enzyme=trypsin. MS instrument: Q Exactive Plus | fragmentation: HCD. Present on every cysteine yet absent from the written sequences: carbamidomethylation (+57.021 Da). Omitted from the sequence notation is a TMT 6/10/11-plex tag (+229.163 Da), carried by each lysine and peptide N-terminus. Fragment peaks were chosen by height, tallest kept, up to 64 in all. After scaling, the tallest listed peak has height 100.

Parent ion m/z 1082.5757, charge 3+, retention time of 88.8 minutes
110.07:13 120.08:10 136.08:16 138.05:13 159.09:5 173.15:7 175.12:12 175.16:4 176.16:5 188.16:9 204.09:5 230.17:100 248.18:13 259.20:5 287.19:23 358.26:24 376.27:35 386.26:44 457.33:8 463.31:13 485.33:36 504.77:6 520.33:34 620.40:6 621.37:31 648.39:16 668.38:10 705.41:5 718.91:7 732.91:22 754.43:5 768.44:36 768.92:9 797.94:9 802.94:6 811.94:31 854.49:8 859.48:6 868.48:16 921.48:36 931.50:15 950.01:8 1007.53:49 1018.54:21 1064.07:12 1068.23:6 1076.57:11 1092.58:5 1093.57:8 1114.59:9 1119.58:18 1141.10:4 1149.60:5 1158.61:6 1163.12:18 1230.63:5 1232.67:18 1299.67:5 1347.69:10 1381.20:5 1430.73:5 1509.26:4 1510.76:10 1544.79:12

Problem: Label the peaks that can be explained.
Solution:
- y1, 376.27
- y2, 463.31
- y3, 520.33
- y4, 621.37
- y5, 768.44
- y6, 931.50
- y7, 1018.54
- y8, 1119.58
- y9, 1232.67
- y10, 1347.69
- y11, 1510.76
- y17++, 1163.12
- y20++, 1299.67
- y21++, 1381.20
- y22++, 1430.73
- b1, 287.19
- b2, 386.26
- b3, 485.33
- b4, 648.39
- b5, 705.41
- b7, 921.48
- b9++, 668.38
- b10++, 732.91
- b12++, 811.94
- b13++, 868.48
- b14++, 950.01
- b15++, 1007.53
- b16++, 1064.07
- b17++, 1114.59
- b12-H2O++, 802.94
- b13-H2O++, 859.48
- b18-NH3++, 1149.60
- b19-H2O++, 1230.63
- a1, 259.20
- a2, 358.26
- a3, 457.33
- a4, 620.40
- parent-H2O+++, 1076.57
- imm(F), 120.08
- imm(Y), 136.08
- intact tag, 230.17

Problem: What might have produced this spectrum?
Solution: GVVYGTDGKEASIYDLTSYFTGSK
Certainty: 0.99

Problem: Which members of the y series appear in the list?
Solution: y1, y2, y3, y4, y5, y6, y7, y8, y9, y10, y11, y17, y20, y21 and y22.

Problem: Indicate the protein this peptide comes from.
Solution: Caspase-8 (Casp8, O89110), residues 323 to 346.

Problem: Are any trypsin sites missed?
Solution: The chain stayed uncut after K9, which makes 1.

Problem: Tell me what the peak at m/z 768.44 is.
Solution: m/z 768.44 is y5: the last 5 residues (FTGSK), charge 1+.